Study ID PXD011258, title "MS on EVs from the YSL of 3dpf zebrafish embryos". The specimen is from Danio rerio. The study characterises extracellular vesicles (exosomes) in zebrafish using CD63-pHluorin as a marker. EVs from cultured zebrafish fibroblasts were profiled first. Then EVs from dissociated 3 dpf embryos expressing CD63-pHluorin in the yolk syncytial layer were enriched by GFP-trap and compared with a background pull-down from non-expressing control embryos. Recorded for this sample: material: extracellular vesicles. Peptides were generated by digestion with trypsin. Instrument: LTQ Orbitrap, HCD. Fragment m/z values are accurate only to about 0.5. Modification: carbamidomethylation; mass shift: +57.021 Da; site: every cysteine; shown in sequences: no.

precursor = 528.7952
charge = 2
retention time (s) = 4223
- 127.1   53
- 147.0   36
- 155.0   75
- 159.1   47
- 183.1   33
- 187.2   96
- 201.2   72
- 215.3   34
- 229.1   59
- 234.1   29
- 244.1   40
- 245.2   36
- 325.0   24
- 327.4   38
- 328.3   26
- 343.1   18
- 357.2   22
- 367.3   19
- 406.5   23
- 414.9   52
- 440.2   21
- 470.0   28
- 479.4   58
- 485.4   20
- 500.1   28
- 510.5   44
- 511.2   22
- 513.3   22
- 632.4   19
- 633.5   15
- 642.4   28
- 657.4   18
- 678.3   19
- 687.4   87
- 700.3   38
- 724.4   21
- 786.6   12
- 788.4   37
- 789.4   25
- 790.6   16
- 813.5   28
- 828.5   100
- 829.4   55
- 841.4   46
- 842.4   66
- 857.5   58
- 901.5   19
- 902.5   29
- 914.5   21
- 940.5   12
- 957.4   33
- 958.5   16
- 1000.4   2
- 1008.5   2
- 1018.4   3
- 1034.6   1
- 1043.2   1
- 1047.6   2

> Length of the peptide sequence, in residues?
Peptide length = 8 residues.

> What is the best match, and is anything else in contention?
VEWERLPK (99%)

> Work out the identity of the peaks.
y_1 147.0
W immonium 159.1
a_2 201.2
b_2 229.1
y_2 244.1
y_3 357.2
y_6++ 414.9
y_7++ 479.4
y_4 513.3
y_5 642.4
b_5 700.3
y_6 828.5
y_6 isotope 829.4
y_7-NH3 940.5
y_7 957.4
y_7 isotope 958.5